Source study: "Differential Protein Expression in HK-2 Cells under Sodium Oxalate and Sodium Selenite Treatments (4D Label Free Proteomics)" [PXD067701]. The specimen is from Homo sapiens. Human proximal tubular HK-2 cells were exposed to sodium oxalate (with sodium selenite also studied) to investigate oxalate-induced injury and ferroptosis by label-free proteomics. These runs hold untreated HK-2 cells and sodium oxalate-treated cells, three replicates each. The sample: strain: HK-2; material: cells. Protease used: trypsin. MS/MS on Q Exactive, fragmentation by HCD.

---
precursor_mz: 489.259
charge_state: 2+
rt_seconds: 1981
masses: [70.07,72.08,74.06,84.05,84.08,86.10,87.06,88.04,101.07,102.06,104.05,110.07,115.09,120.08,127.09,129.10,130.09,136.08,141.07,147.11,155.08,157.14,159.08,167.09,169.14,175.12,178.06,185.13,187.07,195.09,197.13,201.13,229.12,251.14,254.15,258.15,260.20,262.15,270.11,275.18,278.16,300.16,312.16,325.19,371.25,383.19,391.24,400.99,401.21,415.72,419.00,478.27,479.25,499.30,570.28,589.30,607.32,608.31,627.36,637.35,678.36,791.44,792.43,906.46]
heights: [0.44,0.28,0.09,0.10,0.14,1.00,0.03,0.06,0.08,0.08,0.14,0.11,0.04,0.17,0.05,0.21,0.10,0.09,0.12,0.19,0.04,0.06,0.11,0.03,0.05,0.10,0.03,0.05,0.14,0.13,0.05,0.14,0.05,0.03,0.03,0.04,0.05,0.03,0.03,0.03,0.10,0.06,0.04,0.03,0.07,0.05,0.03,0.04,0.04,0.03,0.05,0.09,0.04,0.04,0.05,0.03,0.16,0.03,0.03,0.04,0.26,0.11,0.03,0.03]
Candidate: ADLAESIMK
P(correct): 0.99
Modifications: none; Molecular formula: C41H72N10O15S; Theoretical neutral mass: 976.4899 Da; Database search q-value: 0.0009; Protein match: L-lactate dehydrogenase A chain (LDHA, P00338); Location: 257-265; Organism: Homo sapiens; Precursor neutral mass: 976.503 Da; Peptide ends: one end was not made by the enzyme; Order taken from the database: none
Labelled peaks: Imm-L/I at 86.10 | y6 at 678.36 | y1-H2O at 129.10 | y1 at 147.11 | y5 at 607.32 | Imm-K-NH3 at 84.08 | Imm-M at 104.05 | int SI at 201.13 | b2 at 187.07 | a2 at 159.08 | y7 at 791.44 | y2 at 278.16 | Imm-E-H2O at 84.05 | y1-NH3 at 130.09 | y4 at 478.27 | Imm-E at 102.06 | b3 at 300.16 | Imm-D at 88.04 | int LA-CO at 157.14 | int DL at 229.12 | int LA at 185.13 | int LAES at 401.21 | y5-H2O at 589.30 | y8 at 906.46 | y3 at 391.24